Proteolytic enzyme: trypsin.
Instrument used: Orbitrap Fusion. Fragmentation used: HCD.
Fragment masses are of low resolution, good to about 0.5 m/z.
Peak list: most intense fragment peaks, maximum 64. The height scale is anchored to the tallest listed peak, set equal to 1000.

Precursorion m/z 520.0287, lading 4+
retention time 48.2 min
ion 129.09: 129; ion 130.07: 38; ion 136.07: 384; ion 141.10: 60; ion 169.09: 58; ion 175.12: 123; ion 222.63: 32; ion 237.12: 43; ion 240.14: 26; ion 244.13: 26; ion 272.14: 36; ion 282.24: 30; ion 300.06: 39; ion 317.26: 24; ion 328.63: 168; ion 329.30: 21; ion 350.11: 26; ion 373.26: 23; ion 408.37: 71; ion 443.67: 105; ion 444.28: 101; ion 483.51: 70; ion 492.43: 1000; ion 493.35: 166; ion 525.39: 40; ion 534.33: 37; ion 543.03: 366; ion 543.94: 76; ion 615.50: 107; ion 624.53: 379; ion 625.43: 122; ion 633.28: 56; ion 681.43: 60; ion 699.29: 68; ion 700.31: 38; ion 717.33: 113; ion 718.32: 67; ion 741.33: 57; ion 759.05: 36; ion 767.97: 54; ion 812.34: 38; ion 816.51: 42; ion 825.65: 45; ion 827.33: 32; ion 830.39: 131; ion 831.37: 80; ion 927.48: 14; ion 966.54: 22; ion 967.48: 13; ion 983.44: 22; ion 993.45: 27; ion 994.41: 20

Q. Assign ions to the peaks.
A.
m/z 175.12: y1+ +R
m/z 444.28: y3+ +LR
m/z 222.63: y3++
m/z 408.37: y6++ +LEE
m/z 443.67: y7++ +A
m/z 492.43: y8++ +P
m/z 543.03: y9++ +T
m/z 624.53: y10++ +Y
m/z 767.97: y13++ +SSL
m/z 825.65: y14++ +D
m/z 300.06: b3+ +LGE
m/z 717.33: b7+
m/z 830.39: b8+ +L
m/z 993.45: b9+ +Y
m/z 966.54: y8-NH3+
m/z 615.50: y10-H2O++
m/z 699.29: b7-H2O+
m/z 812.34: b8-H2O+
m/z 136.07: immonium Y
m/z 718.32: b7+ isotope
m/z 831.37: b8+ isotope
m/z 967.48: y8-NH3+ isotope
m/z 994.41: b9+ isotope

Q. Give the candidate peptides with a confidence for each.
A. {"LGEKDSSLYTPALEELRR": "99%"}

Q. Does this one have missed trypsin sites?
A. The chain stayed uncut after K4 and R17, which makes 2.